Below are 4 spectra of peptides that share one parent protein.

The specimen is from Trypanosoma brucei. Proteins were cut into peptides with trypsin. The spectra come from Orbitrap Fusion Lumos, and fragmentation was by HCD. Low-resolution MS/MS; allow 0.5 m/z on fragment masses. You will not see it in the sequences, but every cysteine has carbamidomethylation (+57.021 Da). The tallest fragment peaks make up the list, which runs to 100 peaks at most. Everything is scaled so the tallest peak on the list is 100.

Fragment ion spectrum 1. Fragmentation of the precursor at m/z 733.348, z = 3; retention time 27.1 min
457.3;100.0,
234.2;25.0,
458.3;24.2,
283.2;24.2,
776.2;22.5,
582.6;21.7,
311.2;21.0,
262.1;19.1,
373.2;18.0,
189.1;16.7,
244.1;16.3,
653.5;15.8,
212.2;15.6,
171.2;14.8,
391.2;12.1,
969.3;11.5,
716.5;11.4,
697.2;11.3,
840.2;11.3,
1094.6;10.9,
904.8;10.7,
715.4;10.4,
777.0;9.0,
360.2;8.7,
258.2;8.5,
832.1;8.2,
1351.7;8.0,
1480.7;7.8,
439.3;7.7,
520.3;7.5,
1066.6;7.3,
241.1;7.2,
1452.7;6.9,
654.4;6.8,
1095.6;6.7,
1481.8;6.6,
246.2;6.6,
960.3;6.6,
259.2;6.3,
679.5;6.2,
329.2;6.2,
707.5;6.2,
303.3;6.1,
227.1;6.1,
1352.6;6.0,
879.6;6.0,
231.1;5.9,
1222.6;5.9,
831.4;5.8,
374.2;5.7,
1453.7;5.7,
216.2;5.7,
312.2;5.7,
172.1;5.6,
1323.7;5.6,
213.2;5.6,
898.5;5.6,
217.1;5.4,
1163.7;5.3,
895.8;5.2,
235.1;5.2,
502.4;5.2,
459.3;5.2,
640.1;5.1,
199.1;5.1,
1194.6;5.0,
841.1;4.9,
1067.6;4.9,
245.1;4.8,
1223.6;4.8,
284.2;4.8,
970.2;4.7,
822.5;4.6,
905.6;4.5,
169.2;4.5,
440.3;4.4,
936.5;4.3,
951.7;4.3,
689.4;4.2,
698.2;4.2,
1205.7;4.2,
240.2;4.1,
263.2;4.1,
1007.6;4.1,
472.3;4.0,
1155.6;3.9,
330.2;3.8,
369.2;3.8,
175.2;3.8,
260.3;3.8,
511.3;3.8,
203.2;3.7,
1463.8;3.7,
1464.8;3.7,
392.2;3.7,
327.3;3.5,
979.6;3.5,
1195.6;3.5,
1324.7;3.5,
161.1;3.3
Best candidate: CTEEQSANDGRAPEPVPGGVK (secure)
Interpreted peaks: 234.2 (a2) | 244.1 (b2-H2O) | 246.2 (y2) | 262.1 (b2) | 303.3 (y3) | 327.3 (y7^2+) | 360.2 (y4) | 373.2 (b3-H2O) | 374.2 (b3-H2O 13C) | 391.2 (b3) | 392.2 (b3 13C) | 439.3 (y5-H2O) | 457.3 (y5) | 458.3 (y5 13C) | 520.3 (b4) | 582.6 (y12^2+) | 653.5 (y7) | 654.4 (y7 13C) | 697.2 (y14^2+) | 776.2 (y16^2+) | 840.2 (y17^2+) | 879.6 (y9) | 904.8 (y18^2+) | 969.3 (y19^2+) | 1163.7 (y12) | 1463.8 (y15) | 1464.8 (y15 13C)

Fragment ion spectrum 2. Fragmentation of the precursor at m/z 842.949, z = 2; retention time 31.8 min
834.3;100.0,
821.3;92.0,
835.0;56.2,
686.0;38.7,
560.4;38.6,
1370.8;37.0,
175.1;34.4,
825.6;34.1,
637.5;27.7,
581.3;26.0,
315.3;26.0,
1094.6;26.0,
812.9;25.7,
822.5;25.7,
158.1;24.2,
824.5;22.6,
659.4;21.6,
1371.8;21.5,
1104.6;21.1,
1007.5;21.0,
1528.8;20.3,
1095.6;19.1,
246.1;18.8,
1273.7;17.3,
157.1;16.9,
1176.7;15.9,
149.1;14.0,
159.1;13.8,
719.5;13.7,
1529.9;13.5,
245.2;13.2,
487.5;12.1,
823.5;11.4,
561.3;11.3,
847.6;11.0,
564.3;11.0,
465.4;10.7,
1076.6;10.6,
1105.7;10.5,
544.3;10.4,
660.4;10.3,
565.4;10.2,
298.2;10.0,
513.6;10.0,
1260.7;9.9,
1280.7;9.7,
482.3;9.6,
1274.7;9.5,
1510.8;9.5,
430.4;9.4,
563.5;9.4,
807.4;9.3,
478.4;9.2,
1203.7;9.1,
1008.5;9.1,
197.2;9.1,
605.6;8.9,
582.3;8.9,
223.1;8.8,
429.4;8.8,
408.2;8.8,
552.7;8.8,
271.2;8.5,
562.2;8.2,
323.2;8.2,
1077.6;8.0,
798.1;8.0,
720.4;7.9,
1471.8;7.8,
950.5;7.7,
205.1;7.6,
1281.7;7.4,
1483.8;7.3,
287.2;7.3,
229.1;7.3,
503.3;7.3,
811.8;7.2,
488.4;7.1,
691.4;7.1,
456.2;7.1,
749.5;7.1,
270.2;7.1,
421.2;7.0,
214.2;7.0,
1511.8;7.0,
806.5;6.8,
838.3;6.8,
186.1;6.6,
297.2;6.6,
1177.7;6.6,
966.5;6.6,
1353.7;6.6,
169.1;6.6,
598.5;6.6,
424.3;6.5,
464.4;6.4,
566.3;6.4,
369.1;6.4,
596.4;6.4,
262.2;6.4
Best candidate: RGTPPPIQQEVGYSR (secure)
Interpreted peaks: 157.1 (y1-H2O) | 158.1 (y1-NH3) | 175.1 (y1) | 186.1 (a2) | 197.2 (b2-NH3) | 214.2 (b2) | 245.2 (y2-NH3) | 262.2 (y2) | 287.2 (a3) | 297.2 (b3-H2O) | 298.2 (b3-NH3) | 315.3 (b3) | 408.2 (y3-NH3) | 424.3 (b8^2+) | 464.4 (y4-H2O) | 482.3 (y4) | 564.3 (y5-NH3) | 581.3 (y5) | 582.3 (y5 13C) | 637.5 (y11^2+) | 686.0 (y12^2+) | 691.4 (a7) | 719.5 (b7) | 720.4 (b7 13C) | 834.3 (parent-H2O^2+) | 838.3 (y7) | 847.6 (b8) | 966.5 (y8) | 1076.6 (a10) | 1104.6 (b10) | 1105.7 (b10 13C) | 1176.7 (y10) | 1177.7 (y10 13C) | 1203.7 (b11) | 1260.7 (b12) | 1273.7 (y11) | 1274.7 (y11 13C) | 1353.7 (y12-NH3) | 1370.8 (y12) | 1371.8 (y12 13C) | 1471.8 (y13) | 1510.8 (b14) | 1528.8 (y14) | 1529.9 (y14 13C)

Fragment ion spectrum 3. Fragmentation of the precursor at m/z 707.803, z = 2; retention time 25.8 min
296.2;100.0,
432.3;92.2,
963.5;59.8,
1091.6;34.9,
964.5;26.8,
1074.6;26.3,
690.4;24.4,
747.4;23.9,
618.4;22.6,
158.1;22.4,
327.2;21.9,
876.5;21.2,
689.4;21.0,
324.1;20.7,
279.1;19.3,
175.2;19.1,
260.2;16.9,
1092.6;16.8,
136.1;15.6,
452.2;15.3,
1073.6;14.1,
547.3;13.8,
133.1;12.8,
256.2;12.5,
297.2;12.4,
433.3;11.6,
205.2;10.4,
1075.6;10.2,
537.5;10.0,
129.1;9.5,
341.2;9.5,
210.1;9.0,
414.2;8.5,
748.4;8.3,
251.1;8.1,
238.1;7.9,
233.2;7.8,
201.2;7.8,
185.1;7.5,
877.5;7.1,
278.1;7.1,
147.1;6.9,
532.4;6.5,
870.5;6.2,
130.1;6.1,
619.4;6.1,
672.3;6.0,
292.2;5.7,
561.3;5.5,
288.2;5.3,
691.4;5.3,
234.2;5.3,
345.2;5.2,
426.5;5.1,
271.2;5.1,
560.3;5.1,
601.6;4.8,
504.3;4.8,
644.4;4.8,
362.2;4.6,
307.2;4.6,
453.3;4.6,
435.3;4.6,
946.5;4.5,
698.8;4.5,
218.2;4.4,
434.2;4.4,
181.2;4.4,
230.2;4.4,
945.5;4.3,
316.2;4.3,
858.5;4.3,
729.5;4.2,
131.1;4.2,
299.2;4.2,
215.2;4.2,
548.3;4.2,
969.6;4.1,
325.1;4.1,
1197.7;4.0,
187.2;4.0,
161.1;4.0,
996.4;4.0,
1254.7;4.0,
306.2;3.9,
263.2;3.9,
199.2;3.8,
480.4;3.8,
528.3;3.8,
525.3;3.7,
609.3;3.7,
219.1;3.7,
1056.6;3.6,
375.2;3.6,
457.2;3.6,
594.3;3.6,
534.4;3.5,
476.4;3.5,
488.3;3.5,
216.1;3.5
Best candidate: CYQSEEADGSLR (secure)
Interpreted peaks: 133.1 (a1) | 136.1 (immonium Y) | 158.1 (y1-NH3) | 175.2 (y1) | 271.2 (y2-NH3) | 288.2 (y2) | 296.2 (a2) | 306.2 (b2-H2O) | 324.1 (b2) | 414.2 (y4-H2O) | 432.3 (y4) | 433.3 (y4 13C) | 435.3 (b3-NH3) | 452.2 (b3) | 453.3 (b3 13C) | 537.5 (y10-H2O^2+) | 547.3 (y5) | 548.3 (y5 13C) | 618.4 (y6) | 619.4 (y6 13C) | 729.5 (y7-H2O) | 747.4 (y7) | 748.4 (y7 13C) | 858.5 (y8-H2O) | 876.5 (y8) | 877.5 (y8 13C) | 945.5 (y9-H2O) | 946.5 (y9-NH3) | 963.5 (y9) | 964.5 (y9 13C) | 1073.6 (y10-H2O) | 1074.6 (y10-NH3) | 1075.6 (y10-NH3 13C) | 1091.6 (y10) | 1092.6 (y10 13C) | 1254.7 (y11)

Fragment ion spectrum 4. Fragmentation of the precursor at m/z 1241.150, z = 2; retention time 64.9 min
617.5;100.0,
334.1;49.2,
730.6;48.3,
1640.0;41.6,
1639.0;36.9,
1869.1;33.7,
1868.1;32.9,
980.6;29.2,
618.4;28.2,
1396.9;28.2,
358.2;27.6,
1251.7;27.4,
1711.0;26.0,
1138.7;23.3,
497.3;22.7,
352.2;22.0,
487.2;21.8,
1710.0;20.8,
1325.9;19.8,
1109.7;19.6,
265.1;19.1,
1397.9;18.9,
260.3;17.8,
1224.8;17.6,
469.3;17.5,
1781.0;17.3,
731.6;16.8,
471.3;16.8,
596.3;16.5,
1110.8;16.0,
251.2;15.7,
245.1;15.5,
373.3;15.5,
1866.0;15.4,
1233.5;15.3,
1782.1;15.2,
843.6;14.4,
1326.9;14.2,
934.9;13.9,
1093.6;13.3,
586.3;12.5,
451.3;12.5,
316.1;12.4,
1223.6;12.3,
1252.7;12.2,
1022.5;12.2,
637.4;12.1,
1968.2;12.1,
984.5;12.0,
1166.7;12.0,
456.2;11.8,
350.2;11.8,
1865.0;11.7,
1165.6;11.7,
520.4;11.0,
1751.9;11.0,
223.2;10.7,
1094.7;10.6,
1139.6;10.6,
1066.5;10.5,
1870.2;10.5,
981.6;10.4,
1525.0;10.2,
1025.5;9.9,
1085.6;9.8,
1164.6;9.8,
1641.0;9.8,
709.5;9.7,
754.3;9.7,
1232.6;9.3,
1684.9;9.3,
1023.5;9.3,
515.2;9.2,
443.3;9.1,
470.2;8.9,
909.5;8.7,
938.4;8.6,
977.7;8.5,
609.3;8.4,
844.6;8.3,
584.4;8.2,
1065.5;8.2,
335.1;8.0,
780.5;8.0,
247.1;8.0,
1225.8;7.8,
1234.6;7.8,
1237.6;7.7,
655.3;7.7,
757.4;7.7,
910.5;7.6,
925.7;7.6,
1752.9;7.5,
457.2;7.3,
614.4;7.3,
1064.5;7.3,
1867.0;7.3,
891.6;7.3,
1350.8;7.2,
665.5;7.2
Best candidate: YTSYVSAANQATDEHILPFLLK (secure)
Interpreted peaks: 247.1 (b2-H2O) | 260.3 (y2) | 265.1 (b2) | 334.1 (b3-H2O) | 352.2 (b3) | 373.3 (y3) | 487.2 (a4) | 497.3 (b4-H2O) | 515.2 (b4) | 520.4 (y4) | 586.3 (a5) | 596.3 (b5-H2O) | 614.4 (b5) | 617.5 (y5) | 618.4 (y5 13C) | 730.6 (y6) | 731.6 (y6 13C) | 754.3 (b7-H2O) | 843.6 (y7) | 844.6 (y7 13C) | 925.7 (y17-H2O^2+) | 934.9 (y17^2+) | 980.6 (y8) | 981.6 (y8 13C) | 1085.6 (b10) | 1109.7 (y9) | 1110.8 (y9 13C) | 1138.7 (b11-H2O) | 1224.8 (y10) | 1225.8 (y10 13C) | 1325.9 (y11) | 1326.9 (y11 13C) | 1396.9 (y12) | 1397.9 (y12 13C) | 1525.0 (y13) | 1639.0 (y14) | 1640.0 (y14 13C) | 1710.0 (y15) | 1711.0 (y15 13C) | 1751.9 (b16) | 1752.9 (b16 13C) | 1781.0 (y16) | 1782.1 (y16 13C) | 1865.0 (b17) | 1866.0 (b17 13C) | 1868.1 (y17) | 1869.1 (y17 13C)

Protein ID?
Uncharacterized protein (Tb10.389.1160, Q388Z1).

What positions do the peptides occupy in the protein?
CYQSEEADGSLR (163-174), CTEEQSANDGRAPEPVPGGVK (198-218), RGTPPPIQQEVGYSR (405-419), YTSYVSAANQATDEHILPFLLK (803-824).

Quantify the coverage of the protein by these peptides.
70 of 850 residues; coverage 8%.